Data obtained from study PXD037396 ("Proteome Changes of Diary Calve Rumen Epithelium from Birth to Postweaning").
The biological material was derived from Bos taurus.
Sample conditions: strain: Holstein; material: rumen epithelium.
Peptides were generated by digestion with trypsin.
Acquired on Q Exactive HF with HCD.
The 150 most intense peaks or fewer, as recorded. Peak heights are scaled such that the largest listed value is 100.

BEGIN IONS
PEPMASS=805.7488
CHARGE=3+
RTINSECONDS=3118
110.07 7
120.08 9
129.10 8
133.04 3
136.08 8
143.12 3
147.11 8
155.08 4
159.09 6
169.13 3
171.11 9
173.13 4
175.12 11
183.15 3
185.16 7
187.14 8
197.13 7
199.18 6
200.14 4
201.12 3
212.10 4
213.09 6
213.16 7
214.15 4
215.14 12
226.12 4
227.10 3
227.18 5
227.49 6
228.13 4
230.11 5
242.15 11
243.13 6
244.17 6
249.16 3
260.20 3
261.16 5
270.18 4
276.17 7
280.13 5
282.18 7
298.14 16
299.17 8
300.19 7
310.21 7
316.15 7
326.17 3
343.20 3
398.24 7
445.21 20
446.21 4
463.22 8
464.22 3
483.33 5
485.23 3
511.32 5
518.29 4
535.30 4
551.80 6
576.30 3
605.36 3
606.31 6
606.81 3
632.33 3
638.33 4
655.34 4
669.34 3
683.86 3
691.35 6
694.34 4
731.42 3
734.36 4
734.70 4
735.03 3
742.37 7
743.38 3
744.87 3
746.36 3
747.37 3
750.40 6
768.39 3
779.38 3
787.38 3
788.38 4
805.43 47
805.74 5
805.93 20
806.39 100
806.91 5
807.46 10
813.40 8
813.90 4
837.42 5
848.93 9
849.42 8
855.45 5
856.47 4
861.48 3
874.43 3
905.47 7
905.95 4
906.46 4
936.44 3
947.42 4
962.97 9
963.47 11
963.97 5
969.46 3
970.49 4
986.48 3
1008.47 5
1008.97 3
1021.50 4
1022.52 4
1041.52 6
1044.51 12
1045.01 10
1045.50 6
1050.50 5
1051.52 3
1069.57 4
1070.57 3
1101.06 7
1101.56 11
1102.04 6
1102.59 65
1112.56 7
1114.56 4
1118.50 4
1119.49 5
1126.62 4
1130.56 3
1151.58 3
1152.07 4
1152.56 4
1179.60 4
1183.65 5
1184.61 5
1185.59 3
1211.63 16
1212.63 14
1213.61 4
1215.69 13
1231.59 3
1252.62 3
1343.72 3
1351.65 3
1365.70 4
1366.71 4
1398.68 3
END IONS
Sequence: unidentified
Precursor neutral mass: 2414.225 Da